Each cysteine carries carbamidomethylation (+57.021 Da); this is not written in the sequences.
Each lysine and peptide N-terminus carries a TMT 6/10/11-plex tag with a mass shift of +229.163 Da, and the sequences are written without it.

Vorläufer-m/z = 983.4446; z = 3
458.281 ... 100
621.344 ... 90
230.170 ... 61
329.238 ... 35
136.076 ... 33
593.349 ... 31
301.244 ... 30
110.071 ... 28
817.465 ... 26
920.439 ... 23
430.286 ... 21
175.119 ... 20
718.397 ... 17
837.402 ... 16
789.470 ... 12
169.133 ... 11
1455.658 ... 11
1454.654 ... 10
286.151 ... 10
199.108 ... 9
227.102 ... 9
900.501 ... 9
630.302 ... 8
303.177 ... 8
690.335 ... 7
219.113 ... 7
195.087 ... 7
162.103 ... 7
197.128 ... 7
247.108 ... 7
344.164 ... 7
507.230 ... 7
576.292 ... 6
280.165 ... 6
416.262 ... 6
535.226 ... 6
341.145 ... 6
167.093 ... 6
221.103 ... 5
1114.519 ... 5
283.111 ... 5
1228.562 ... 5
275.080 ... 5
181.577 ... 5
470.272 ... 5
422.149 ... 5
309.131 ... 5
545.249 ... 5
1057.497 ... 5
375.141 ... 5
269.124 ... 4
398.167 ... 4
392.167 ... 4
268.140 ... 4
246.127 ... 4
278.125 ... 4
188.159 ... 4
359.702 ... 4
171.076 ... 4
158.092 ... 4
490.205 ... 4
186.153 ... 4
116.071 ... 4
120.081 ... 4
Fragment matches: 175.119 is y1 | 303.177 is y2 | 416.262 is y3 | 576.292 is y4 | 690.335 is y5 | 837.402 is y6 | 329.238 is b1 | 458.281 is b2 | 621.344 is b3 | 718.397 is b4 | 817.465 is b5 | 158.092 is y1-17 | 286.151 is y2-17 | 920.439 is y7-64 | 1057.497 is y8-64 | 1114.519 is y9-64 | 1228.562 is y10-64 | 1454.654 is y12-64 | 900.501 is b6-64 | 301.244 is a1 | 430.286 is a2 | 593.349 is a3 | 789.470 is a5 | 167.093 is int. GH-28 | 169.133 is int. PV-28 | 195.087 is int. GH | 197.128 is int. PV | 199.108 is int. PE-28 | 227.102 is int. PE | 275.080 is int. NC | 309.131 is int. NGH | 341.145 is int. PEN | 344.164 is int. PVM[Oxidation] | 398.167 is int. PENG | 422.149 is int. FNC | 507.230 is int. YPVM[Oxidation] | 535.226 is int. PENGH | 110.071 is imm. H | 120.081 is imm. F | 136.076 is imm. Y | 230.170 is intact tag | 1455.658 is y12-64 isotope
Likeliest peptide: VEYPVM[Oxidation]YSTDPENGHM[Oxidation]FNCIQR (very strong)
Mods: oxidation on M6 and oxidation on M16 | Mass error: -0.8 ppm | Share of listed intensity explained: 87% | Bond coverage: 11 of 21 | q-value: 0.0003 | Protein match: Glutathione S-transferase 3, mitochondrial (Mgst3, Q9CPU4) | Residues: 38-59 | Taxon: Mus musculus | Precursor neutral mass: 2947.312 Da | Residues whose order the peaks leave open: M6-M16

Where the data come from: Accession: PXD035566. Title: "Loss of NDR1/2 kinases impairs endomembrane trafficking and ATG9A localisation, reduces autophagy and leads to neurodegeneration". Biological source: Mus musculus. Digestion was done with trypsin. Spectra were acquired by HCD fragmentation; the instrument was Orbitrap Eclipse.